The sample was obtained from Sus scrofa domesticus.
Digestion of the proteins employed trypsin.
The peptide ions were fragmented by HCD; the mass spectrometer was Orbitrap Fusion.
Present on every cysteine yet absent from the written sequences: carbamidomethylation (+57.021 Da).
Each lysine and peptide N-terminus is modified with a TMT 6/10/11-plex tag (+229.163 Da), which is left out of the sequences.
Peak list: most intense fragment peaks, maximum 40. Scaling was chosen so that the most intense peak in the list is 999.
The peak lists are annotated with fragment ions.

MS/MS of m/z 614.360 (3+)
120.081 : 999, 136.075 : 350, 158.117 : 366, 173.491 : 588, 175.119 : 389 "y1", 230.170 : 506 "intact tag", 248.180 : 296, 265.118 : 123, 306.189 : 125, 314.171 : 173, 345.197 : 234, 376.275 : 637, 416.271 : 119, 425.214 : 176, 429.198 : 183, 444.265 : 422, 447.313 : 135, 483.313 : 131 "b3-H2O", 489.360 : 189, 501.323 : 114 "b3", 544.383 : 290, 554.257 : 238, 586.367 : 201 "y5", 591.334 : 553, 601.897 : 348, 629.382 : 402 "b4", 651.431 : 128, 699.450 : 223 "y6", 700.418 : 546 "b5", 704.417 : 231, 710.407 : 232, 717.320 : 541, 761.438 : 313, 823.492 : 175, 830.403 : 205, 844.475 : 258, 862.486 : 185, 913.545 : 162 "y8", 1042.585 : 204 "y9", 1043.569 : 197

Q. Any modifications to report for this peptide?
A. The answer is no.

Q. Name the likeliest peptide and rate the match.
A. {"VATQAVEDVLNIAIR": "99%"}
Likely interfering peptide: DVFLGTFLYEYSR [z=3] - 425.21 [y3] | 444.27 [b2] | 554.26 [y4] | 591.33 [b3] | 704.42 [b4] | 717.32 [y5] | 761.44 [b5] | 830.40 [y6] | 862.49 [b6]